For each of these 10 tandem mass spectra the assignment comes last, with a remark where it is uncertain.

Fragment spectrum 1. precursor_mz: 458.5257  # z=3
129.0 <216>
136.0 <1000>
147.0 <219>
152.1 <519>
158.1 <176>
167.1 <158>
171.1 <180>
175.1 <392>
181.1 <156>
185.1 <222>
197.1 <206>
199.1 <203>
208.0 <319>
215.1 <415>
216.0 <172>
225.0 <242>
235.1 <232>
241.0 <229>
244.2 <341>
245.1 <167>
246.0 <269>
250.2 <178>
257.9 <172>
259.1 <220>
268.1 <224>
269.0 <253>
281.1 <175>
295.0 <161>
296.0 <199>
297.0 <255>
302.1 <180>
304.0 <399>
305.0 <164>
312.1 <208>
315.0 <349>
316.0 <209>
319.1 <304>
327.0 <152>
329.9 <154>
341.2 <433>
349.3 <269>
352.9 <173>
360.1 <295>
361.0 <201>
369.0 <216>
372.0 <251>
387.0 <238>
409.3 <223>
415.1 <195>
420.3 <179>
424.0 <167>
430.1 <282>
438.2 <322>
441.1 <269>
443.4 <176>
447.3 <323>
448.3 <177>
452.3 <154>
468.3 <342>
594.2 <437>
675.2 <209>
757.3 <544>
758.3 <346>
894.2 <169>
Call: SQS[Phospho]PHYFQSGR 0.95; or S[Phospho]QSPHYFQSGR 0.05
The peaks do not settle the modification site.
Bond coverage: 4 of 10
Residues the ladder does not order: S1-H5, F7-Q8, S9-G10
Ions assigned under the best match:
ion	m/z
y_1+	175.1
y_3+	319.1
y_5+	594.2
y_6+	757.3
y_3-NH3+	302.1
b_7-H3PO4++	415.1
y_4+ or y_7++	447.3
imm. Y	136.0
y_6+ isotope	758.3

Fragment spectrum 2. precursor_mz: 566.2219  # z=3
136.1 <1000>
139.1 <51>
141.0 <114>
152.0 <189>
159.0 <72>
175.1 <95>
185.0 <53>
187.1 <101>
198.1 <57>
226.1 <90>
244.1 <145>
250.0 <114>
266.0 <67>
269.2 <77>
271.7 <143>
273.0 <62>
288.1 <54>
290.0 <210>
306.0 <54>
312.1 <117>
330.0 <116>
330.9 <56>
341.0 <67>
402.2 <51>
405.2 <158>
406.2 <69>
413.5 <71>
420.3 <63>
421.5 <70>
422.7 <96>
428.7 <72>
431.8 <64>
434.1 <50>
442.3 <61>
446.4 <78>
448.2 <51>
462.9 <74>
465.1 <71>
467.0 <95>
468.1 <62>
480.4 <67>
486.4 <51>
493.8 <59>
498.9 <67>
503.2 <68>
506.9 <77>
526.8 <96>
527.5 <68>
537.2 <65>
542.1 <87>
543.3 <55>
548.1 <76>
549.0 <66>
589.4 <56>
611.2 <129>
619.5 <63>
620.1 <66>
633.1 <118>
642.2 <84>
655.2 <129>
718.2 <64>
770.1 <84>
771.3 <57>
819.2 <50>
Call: no reliable match

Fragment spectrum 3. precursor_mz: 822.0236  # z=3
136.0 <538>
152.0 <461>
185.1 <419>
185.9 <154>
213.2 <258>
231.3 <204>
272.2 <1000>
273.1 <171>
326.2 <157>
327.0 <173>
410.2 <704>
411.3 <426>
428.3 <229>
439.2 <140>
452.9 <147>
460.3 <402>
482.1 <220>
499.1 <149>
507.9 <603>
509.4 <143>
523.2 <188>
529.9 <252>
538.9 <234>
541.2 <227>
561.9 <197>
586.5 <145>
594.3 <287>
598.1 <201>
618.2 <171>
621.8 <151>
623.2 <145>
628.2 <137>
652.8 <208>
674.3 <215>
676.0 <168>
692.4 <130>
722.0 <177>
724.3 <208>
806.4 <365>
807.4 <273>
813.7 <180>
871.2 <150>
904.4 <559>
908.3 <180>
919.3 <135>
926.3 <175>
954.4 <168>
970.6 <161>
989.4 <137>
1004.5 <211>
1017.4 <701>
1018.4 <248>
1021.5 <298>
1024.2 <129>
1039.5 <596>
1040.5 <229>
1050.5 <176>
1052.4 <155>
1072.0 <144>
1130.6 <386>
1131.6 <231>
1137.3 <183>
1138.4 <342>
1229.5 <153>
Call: GRLT[Phospho]PSPDIIVLS[Phospho]DNEASS[Phospho]PR 0.75; or GRLTPS[Phospho]PDIIVLS[Phospho]DNEASS[Phospho]PR 0.15
The peaks do not settle the modification site.
Ions assigned under the best match:
ion	m/z
y_2+	272.2
y_3+	439.2
y_9++	561.9
y_10++	618.2
y_12++	724.3
b_6+	692.4
b_8+	904.4
b_8++	452.9
b_9+	1017.4
b_9++	509.4
b_10+	1130.6
b_11+	1229.5
y_4-H3PO4+	428.3
y_6-H3PO4+	628.2
b_4-H3PO4+	410.2
b_6-H3PO4+	594.3
b_6-H2O+	674.3
b_8-H3PO4+	806.4
b_9-H3PO4++	460.3
b_18-H2O++	1004.5
a_9+	989.4
b_9+ isotope	1018.4

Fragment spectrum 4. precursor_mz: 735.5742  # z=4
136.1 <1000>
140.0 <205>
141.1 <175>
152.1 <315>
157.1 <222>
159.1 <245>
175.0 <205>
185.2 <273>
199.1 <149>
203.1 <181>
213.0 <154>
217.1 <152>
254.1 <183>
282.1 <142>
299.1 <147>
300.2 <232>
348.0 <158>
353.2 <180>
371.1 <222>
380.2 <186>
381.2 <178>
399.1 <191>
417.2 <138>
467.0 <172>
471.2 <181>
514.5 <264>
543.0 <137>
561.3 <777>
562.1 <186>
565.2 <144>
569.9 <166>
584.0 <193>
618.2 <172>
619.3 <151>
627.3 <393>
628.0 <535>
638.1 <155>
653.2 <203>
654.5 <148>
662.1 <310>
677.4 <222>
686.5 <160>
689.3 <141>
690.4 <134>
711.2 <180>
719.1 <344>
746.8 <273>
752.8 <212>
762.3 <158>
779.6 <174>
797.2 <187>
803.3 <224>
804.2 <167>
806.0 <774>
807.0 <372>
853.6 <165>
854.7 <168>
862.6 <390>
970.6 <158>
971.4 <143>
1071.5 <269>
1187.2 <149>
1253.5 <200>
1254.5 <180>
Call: no confident match

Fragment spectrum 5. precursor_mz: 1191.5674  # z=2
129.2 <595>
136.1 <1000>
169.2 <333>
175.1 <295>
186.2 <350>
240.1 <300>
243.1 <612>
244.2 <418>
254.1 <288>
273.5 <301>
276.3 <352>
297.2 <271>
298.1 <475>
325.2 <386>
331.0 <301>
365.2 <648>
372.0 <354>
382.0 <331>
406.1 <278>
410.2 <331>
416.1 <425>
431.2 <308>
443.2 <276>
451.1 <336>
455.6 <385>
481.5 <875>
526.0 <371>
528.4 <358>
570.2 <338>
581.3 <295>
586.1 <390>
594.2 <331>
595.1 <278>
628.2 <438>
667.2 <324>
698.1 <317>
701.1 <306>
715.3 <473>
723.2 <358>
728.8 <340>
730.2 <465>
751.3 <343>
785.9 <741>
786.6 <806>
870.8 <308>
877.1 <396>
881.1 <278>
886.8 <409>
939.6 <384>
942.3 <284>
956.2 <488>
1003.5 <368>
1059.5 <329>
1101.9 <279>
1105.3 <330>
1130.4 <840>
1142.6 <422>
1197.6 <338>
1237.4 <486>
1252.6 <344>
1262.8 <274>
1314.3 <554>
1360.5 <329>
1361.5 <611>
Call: not identified

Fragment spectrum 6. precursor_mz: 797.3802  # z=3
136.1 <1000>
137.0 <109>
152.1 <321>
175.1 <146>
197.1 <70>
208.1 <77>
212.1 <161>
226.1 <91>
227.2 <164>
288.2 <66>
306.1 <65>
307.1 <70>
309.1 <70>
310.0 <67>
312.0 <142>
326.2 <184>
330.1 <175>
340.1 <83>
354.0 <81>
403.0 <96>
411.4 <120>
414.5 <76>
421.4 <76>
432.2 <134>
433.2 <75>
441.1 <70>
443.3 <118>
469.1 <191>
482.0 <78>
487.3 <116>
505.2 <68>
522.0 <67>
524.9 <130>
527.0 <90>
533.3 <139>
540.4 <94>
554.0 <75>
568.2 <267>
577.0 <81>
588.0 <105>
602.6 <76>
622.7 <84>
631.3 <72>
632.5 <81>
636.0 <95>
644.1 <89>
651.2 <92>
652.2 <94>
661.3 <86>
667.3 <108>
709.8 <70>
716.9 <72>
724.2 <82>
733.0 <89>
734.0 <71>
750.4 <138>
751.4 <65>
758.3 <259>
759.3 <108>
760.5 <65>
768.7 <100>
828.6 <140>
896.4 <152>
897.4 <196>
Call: no confident match

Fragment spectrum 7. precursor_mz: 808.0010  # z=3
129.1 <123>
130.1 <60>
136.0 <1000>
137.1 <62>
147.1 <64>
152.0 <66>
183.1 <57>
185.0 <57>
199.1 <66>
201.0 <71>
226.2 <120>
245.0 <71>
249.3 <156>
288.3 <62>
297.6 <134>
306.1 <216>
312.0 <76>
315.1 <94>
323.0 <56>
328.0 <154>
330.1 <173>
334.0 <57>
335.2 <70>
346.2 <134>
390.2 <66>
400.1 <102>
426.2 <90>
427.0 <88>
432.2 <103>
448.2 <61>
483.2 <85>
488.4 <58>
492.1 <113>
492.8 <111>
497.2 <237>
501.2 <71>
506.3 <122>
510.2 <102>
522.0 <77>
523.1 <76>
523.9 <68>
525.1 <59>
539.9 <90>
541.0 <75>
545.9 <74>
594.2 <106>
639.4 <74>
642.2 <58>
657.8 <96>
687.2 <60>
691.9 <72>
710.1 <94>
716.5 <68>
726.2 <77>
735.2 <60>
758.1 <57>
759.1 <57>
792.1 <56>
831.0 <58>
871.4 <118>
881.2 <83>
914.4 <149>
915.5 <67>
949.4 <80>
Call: NREPPPPGS[Phospho]PPAS[Phospho]PGPQS[Phospho]PSTK 0.98
Bond coverage: 10 of 21
Residues the ladder does not order: N1-R2, P7-A12, S13-P14, G15-S18, S20-T21
Ions assigned:
ion	m/z
y_1+	147.1
y_3+	335.2
y_4+	432.2
y_8+	881.2
b_2++	136.0
b_3+	400.1
b_4+	497.2
b_4++	249.3
b_5+	594.2
b_5++	297.6
b_6++	346.2
b_12++	639.4
y_1-H2O+	129.1
y_5-H3PO4+	501.2
y_7-H3PO4+	726.2
b_10-H3PO4++	506.3
b_9-H3PO4+ or y_18-H3PO4++	914.4

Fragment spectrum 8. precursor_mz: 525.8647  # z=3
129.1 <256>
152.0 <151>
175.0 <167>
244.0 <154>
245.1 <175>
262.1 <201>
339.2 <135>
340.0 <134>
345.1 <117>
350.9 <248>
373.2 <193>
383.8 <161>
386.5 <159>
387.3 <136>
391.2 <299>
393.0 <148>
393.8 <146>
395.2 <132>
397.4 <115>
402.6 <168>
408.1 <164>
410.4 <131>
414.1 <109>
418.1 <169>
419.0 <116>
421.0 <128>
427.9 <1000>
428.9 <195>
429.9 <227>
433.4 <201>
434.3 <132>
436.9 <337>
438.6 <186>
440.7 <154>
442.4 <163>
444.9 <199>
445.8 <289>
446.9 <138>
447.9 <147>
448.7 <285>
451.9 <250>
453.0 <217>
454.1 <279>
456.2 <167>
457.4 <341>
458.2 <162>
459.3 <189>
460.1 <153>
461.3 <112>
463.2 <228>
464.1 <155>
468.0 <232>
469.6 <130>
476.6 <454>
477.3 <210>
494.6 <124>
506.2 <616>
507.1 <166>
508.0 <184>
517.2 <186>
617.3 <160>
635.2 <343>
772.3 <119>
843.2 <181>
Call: GKEDSAS[Phospho]DAEDESR 0.90; or GKEDS[Phospho]ASDAEDESR 0.10
The peaks do not settle the modification site.
Bond coverage: 7 of 13
Residues the ladder does not order: G1-S5, S7-A9
Ions assigned under the best match:
ion	m/z
y_1+	175.0
y_2+	262.1
y_3+	391.2
y_4+	506.2
y_5+	635.2
y_8++	494.6
b_5+	517.2
y_2-NH3+	245.1
y_8-H3PO4++	445.8
b_8-H3PO4+	772.3
y_4+ isotope	507.1

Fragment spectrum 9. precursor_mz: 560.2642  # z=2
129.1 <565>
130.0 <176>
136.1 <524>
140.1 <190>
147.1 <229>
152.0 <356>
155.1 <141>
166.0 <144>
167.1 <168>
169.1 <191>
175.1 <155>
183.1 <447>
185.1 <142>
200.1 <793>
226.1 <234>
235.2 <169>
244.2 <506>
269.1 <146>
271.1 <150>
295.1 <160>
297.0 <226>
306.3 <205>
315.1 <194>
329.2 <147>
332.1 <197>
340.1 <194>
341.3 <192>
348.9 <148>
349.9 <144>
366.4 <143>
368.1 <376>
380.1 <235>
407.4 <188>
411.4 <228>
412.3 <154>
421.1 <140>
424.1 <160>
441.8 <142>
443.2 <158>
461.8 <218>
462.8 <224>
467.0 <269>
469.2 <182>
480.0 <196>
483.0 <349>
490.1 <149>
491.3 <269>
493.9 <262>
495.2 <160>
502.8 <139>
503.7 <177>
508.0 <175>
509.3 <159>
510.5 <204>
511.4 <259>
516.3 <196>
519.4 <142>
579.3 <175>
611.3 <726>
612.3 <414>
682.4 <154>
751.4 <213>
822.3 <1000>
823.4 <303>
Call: AQAS[Phospho]APAQAPK 0.99
Bond coverage: 8 of 10
Residues the ladder does not order: A1-Q2, P6-A7
Ions assigned:
ion	m/z
y_1+	147.1
y_2+	244.2
y_3+	315.1
y_4+	443.2
y_6+	611.3
y_6++	306.3
y_7+	682.4
b_2+	200.1
b_3+	271.1
y_1-H2O+	129.1
y_2-H2O+	226.1
y_8-H3PO4+	751.4
y_9-H3PO4+	822.3
b_2-NH3+	183.1
b_4-H3PO4+	340.1
b_4-NH3+	421.1
b_7-H3PO4+	579.3
precursor-H3PO4++	511.4
y_9-H3PO4+ isotope	823.4

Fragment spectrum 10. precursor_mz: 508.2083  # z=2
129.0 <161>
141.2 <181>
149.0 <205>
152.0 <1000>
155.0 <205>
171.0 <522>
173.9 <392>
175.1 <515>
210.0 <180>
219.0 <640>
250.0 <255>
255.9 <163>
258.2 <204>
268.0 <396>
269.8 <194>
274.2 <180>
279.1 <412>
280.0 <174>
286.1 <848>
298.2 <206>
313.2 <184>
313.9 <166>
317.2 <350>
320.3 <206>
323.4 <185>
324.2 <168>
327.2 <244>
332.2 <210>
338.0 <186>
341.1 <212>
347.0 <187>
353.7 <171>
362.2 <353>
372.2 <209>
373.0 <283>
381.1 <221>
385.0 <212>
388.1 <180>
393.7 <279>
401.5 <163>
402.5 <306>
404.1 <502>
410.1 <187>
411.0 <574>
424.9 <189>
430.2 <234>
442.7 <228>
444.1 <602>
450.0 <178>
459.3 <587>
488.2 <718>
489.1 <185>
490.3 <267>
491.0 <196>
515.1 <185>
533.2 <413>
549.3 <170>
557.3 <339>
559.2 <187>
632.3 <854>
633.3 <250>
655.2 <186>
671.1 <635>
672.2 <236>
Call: S[Phospho]SEVESAAR 0.55; or SS[Phospho]EVESAAR 0.40
The peaks do not settle the modification site.
Ions assigned under the best match:
ion	m/z
y_1+	175.1
y_3+	317.2
y_4+	404.1
y_5+	533.2
y_6+	632.3
y_8++	424.9
b_3-H3PO4+	286.1
precursor-H3PO4++	459.3
y_6+ isotope	633.3

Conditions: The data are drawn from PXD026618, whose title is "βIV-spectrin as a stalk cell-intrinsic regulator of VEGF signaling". Sample: Mus musculus. The study asks how the cytoskeletal protein betaIV-spectrin regulates sprouting angiogenesis and VEGF receptor 2 signaling. Proteomes and phosphoproteomes of control and betaIV-spectrin knockdown (shRNA) mouse embryonic endothelial cells were compared by label-free LC-MS/MS. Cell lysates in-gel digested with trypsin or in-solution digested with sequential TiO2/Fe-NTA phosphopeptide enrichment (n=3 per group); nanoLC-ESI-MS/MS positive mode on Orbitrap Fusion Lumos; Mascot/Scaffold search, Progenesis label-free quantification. The peptides were measured on Orbitrap Fusion Lumos. Fragments were measured at unit resolution, so match them within 0.5 m/z.